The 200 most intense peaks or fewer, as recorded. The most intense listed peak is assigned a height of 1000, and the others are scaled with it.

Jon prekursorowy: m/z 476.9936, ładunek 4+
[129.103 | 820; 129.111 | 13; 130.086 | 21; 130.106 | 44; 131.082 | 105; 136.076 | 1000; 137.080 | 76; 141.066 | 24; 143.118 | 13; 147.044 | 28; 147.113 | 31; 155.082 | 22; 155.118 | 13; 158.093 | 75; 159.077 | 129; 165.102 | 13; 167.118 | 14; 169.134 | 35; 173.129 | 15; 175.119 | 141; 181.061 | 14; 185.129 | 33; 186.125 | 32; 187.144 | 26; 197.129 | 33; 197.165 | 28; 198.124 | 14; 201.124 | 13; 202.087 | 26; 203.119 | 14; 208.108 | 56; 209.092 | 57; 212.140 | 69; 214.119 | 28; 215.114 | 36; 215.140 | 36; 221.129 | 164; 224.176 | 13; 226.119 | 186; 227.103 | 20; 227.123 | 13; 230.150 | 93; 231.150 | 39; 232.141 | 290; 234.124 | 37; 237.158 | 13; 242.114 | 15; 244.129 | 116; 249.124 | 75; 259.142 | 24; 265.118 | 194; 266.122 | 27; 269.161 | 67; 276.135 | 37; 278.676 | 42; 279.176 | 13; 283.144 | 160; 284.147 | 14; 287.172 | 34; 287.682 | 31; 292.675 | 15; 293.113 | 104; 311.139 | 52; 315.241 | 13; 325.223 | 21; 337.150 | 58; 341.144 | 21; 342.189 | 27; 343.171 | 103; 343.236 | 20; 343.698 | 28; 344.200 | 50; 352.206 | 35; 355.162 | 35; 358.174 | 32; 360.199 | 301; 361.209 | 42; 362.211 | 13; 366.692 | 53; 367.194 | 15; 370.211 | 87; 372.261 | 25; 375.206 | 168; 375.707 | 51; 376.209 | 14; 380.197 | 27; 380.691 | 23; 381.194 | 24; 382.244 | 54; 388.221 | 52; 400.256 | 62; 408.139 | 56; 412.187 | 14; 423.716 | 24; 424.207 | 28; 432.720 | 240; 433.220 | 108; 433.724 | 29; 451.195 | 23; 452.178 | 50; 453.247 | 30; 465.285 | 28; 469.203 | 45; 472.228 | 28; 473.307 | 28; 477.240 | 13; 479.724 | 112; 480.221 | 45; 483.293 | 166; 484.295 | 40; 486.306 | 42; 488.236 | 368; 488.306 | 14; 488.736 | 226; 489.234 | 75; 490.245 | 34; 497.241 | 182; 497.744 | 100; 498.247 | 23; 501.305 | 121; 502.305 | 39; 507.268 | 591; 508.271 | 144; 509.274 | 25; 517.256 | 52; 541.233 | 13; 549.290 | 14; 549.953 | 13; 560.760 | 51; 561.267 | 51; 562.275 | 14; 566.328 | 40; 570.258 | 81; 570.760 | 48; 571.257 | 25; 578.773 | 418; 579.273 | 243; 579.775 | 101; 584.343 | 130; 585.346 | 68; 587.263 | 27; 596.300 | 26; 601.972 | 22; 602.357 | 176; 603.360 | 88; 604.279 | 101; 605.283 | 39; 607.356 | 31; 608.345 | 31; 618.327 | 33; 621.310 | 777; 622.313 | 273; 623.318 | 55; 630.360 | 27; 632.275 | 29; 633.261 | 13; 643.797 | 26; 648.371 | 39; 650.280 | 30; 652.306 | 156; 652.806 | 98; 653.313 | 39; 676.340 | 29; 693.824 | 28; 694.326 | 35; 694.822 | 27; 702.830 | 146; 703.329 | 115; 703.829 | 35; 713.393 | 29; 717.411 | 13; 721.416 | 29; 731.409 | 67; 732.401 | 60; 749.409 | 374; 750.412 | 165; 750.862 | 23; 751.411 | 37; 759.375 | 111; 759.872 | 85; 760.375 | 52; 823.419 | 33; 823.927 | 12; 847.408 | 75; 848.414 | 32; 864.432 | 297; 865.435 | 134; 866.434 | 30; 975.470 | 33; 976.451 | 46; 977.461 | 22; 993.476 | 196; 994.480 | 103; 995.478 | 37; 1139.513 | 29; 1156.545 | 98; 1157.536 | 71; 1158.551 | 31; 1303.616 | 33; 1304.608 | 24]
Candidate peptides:
#1 TGTKITFYEDKNFQGR [99%]
Formula: C85H129N23O27
Monoisotopic mass: 1903.9428 Da
Intensity explained: 72%
Backbone bonds with an ion: 14 of 15
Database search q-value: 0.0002
Taxon: Homo sapiens
Explained peaks: a2 (131.082), Imm-Y (136.076), Imm-Y isotope (137.080), b2-H2O (141.066), y1-NH3 (158.093), b2 (159.077), y1 (175.119), internal-IT-CO (187.144), internal-IT-H2O (197.129), internal-TK-H2O (212.140), y2-NH3 (215.114), internal-IT (215.140), internal-TF-CO (221.129), internal-TK (230.150), y2 (232.141), b3-H2O (242.114), internal-DK (244.129), internal-TF (249.124), internal-YE-CO (265.118), internal-YE-CO isotope (266.122), internal-GTK-H2O (269.161), internal-FQ (276.135), internal-FY-CO (283.144), internal-FY-CO isotope (284.147), internal-GTK (287.172), b6-H2O^2 (292.675), internal-YE (293.113), internal-FY (311.139), internal-TKI-H2O (325.223), y3-H2O (342.189), y3-NH3 (343.171), internal-TKI (343.236), internal-DKN (358.174), y3 (360.199), y6-NH3^2 (366.692), y6-NH3^2 isotope (367.194), b4-H2O (370.211), b4 (388.221), internal-GTKI (400.256), internal-YED (408.139), internal-TFY (412.187), y7-H2O^2 (423.716), y7-NH3^2 (424.207), y7^2 (432.720), y7^2 isotope (433.220), y7^2 2nd isotope (433.724), a5 (473.307), b5-H2O (483.293), b5-H2O isotope (484.295), y8-H2O^2 (488.236), y8-H2O^2 isotope (488.736), y8-H2O^2 2nd isotope (489.234), y4-NH3 (490.245), y8^2 (497.241), y8^2 isotope (497.744), y8^2 2nd isotope (498.247), b5 (501.305), b5 isotope (502.305), y4 (507.268), y4 isotope (508.271), y4 2nd isotope (509.274), internal-TFYE (541.233), y13^3 (549.290), b10^2 (578.773), b10^2 isotope (579.273), b10^2 2nd isotope (579.775), b6-H2O (584.343), b6-H2O isotope (585.346), y15^3 (601.972), b6 (602.357), b6 isotope (603.360), y5-NH3 (604.279), y5-NH3 isotope (605.283), y5 (621.310), y5 isotope (622.313), y5 2nd isotope (623.318), y10-NH3^2 (643.797), y10^2 (652.306), y10^2 isotope (652.806), y10^2 2nd isotope (653.313), y11-H2O^2 (693.824), y11-NH3^2 (694.326), y11-NH3^2 isotope (694.822), y11^2 (702.830), y11^2 isotope (703.329), y11^2 2nd isotope (703.829), b7-H2O (731.409), b7-NH3 (732.401), y12-NH3^2 (750.862), y12^2 (759.375), y12^2 isotope (759.872), y12^2 2nd isotope (760.375), y13^2 (823.419), y13^2 isotope (823.927), y7-NH3 (847.408), y7-NH3 isotope (848.414), y7 (864.432), y7 isotope (865.435), y7 2nd isotope (866.434), y8-H2O (975.470), y8-NH3 (976.451), y8-NH3 isotope (977.461), y8 (993.476), y8 isotope (994.480), y8 2nd isotope (995.478), b10-NH3 (1139.513), b10 (1156.545), y10 (1303.616), y10 isotope (1304.608)

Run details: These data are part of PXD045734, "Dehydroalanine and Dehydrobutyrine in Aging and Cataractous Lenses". The sample is from Homo sapiens. Conditions of this sample: material: lens fiber cells; extract: urea-insoluble fraction. The enzyme used for digestion was trypsin. Recorded with HCD fragmentation (instrument: Q Exactive).